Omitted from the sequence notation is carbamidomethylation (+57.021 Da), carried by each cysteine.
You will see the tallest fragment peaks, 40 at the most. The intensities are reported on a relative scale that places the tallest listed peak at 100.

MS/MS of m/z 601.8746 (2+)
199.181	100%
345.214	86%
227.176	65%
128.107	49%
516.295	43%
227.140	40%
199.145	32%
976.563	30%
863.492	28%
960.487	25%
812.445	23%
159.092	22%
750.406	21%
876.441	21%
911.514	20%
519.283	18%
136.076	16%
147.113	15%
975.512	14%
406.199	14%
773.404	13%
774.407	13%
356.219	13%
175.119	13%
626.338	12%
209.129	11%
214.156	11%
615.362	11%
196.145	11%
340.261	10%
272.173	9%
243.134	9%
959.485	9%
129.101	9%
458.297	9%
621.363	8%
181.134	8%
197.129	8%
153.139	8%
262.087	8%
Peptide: IIILEYIPTK
Estimated confidence: 0.99
PTMs: none
Chemical formula: C59H99N11O15
Calculated monoisotopic mass: 1201.7322 Da
Mass error: +2.0 ppm
Explained intensity: 48%
Backbone bonds with an ion: 7 of 9
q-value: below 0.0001
Measured neutral mass: 1201.735 Da
Order not shown by the fragments: P8-T9
Identified fragments: 199.181 [a2] | 345.214 [y3] | 227.176 [b2] | 863.492 [y7] | 750.406 [y6] | 519.283 [int. ILEY] | 136.076 [immonium Y] | 147.113 [y1] | 406.199 [int. LEY] | 356.219 [int. ILE] | 340.261 [b3] | 243.134 [int. LE] | 129.101 [y1-H2O] | 458.297 [y4] | 621.363 [y5]

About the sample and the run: The biological source of the sample is Bombyx mori. Recorded for this sample: material: whole animal; time: pupa, day 3 post-pupation; stage: pupa. The sample was digested using trypsin. Spectra were acquired by HCD fragmentation; the instrument was Orbitrap Exploris 480.